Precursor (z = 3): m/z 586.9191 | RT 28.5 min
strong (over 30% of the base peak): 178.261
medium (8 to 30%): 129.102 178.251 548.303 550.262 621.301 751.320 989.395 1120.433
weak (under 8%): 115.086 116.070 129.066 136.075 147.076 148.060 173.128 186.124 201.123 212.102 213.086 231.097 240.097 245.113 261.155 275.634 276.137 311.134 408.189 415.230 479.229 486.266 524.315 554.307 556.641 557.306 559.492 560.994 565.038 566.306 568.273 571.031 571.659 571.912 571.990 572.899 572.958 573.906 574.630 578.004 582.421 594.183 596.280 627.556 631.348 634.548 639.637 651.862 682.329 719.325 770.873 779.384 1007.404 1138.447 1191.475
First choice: EQAERYDDMAAAM(ox)KN (99%)
Mods: oxidation on M13; Chemical formula: C70H111N21O28S2; Theoretical neutral mass: 1757.7349 Da; Protein: 14-3-3 protein gamma (YWHAG, P61981); Location: 15-29; Residues the ladder does not order: E1-Q2, A3-D8, K14-N15
Peak annotations:
- b8-H2O+, 989.395
- y5+, 550.262
- y13++, 751.320
- b9-H2O+, 1120.433
- y6+, 621.301
- y4+, 479.229
- b2-H2O+, 240.097
- b8+, 1007.404
- y13-CH4SO++, 719.325
- y2+, 261.155
- b3-H2O+, 311.134
- imm(Y), 136.075
- y3+, 408.189
- y5-CH4SO+, 486.266
- y4-CH4SO+, 415.230
- y6-CH4SO+, 557.306
- y5++, 275.634
- b5-H2O+, 596.280
- b10-H2O+, 1191.475
- b9+, 1138.447

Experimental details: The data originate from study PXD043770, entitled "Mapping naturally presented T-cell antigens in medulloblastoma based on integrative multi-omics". The sample analysed here came from Homo sapiens. Conditions of this sample: material: brain tumor tissue; clinical group: medulloblastoma; extract: HLA class II immunoprecipitation (Tü39 and L243). The peptides were measured without protease digestion. The fragmentation method was HCD, and the measurements were made on Orbitrap Fusion Lumos.